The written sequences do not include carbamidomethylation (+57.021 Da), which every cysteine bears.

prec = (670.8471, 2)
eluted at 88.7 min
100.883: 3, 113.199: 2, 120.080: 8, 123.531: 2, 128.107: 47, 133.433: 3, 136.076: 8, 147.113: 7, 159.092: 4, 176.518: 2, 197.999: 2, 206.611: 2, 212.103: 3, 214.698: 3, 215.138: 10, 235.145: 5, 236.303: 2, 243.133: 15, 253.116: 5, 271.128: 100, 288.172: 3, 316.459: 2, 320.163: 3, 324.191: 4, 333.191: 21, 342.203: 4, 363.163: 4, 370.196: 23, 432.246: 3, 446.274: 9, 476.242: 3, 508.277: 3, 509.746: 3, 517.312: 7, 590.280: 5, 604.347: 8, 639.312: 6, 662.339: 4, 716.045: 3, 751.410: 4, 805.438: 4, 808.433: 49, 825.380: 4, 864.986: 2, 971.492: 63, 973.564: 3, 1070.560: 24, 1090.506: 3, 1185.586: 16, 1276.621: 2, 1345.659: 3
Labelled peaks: 147.113 (y1+); 333.191 (y2+); 446.274 (y3+); 517.312 (y4+); 604.347 (y5+); 751.410 (y6+); 808.433 (y7+); 971.492 (y8+); 1070.560 (y9+); 1185.586 (y10+); 271.128 (b2+); 370.196 (b3+); 590.280 (b5+); 253.116 (b2-H2O+); 128.107 (a1+); 243.133 (a2+); 342.203 (a3+); 662.339 (p-NH3++); 363.163 (int. GFSA); 120.080 (imm F); 136.076 (imm Y); 159.092 (imm W)
Candidate peptides:
#1 [Acetyl]-IDVYGFSALWK (very high)
Modifications: acetylation on the N-terminus
Chemical formula: C66H93N13O17
Bond coverage: 10 of 10
Protein's organism: Homo sapiens
Precursor neutral mass: 1339.680 Da

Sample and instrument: Source species: Homo sapiens. Enzyme: trypsin. The spectra were recorded with HCD fragmentation.